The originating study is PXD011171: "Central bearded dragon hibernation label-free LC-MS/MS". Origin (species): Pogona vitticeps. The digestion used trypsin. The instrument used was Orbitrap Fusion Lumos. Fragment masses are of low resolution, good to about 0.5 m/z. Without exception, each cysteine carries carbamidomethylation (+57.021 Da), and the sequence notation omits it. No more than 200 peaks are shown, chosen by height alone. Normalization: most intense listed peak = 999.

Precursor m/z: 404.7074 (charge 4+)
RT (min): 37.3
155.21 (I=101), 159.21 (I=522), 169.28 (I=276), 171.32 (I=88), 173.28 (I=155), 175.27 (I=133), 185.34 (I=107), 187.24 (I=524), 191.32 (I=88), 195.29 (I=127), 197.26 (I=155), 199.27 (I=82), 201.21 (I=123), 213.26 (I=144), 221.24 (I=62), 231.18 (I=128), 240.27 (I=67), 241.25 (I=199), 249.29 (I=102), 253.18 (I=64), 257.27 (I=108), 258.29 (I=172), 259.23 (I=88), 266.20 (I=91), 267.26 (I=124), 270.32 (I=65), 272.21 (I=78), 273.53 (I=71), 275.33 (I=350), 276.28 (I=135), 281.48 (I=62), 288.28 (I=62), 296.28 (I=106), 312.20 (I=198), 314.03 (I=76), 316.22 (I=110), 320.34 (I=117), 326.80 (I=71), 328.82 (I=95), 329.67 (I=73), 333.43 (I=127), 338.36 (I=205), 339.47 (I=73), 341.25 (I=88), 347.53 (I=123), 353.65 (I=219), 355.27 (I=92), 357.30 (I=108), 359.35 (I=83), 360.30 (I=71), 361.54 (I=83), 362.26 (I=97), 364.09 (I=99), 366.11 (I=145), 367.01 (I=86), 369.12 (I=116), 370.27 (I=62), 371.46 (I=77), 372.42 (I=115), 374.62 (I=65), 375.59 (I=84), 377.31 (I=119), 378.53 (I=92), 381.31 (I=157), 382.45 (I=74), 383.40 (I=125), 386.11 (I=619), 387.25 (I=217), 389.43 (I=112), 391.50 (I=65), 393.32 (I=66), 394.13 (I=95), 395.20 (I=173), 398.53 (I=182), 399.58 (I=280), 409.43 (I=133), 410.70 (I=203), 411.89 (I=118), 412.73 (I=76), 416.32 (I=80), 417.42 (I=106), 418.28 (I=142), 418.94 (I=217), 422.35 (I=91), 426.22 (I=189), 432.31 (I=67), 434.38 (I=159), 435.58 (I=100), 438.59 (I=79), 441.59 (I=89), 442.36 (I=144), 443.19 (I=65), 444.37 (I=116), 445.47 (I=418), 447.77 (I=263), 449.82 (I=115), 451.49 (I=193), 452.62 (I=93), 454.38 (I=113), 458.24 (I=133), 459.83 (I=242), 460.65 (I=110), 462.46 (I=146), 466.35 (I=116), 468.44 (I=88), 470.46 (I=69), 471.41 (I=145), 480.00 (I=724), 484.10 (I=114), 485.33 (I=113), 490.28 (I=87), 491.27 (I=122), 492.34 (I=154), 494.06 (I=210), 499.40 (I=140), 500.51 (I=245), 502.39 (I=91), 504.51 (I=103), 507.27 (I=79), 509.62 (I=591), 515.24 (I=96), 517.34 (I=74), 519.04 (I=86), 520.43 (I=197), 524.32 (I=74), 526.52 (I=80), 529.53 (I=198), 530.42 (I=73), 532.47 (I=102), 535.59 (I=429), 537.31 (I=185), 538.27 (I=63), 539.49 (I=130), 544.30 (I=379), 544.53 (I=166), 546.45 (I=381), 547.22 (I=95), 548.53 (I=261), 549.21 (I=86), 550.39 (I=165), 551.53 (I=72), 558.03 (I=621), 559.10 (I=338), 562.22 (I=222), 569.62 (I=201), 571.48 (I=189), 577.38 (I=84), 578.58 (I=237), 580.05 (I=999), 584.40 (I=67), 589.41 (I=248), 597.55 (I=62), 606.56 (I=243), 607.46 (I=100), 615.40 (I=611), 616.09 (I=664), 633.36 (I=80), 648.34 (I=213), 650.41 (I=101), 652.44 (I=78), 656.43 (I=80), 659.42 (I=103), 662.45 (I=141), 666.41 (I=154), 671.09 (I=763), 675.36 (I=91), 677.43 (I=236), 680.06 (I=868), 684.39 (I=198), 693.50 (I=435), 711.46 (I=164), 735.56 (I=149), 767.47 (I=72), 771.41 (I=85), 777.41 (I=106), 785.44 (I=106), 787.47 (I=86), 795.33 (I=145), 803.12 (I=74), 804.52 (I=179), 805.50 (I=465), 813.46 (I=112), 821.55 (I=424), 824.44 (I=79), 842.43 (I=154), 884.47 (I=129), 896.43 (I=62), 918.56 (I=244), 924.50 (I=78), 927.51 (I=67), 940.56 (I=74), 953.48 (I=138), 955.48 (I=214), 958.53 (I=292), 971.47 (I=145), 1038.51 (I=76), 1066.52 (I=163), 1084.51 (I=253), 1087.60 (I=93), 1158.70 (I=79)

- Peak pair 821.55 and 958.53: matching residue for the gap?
  The two peaks differ by 136.98; this matches histidine (H), residue mass 137.06.

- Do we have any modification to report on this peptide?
  Nope.

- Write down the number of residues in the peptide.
  15 residues.

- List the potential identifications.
  AGEEAAEHQFTGIKK
Estimated confidence: high, 99%
Competing matches: none

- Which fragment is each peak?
  275.33 y_2+, 445.47 y_4+, 546.45 y_5+, 693.50 y_6+, 821.55 y_7+, 958.53 y_8+, 480.00 y_8++, 1087.60 y_9+, 544.30 y_9++, 1158.70 y_10+, 580.05 y_10++, 615.40 y_11++, 680.06 y_12++, 458.24 b_5+, 795.33 b_8+, 462.46 b_9++, 257.27 y_2-H2O+, 940.56 y_8-H2O+, 258.29 y_2-NH3+ or b_3+, 535.59 b_10++ or y_9-H2O++, 671.09 y_12-H2O++ or b_13++, 735.56 b_14++ or y_13-H2O++

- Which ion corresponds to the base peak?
  The peak at m/z 580.05 is y_10++: the last 10 residues (AEHQFTGIKK), charge 2+.

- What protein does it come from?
  Up-regulated during skeletal muscle growth protein 5 (USMG5, A0A6J0T7P9), residues 2 to 16.

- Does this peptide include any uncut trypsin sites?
  missed=1; after K14.

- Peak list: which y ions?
  y2, y4, y5, y6, y7, y8, y9, y10, y11 and y12.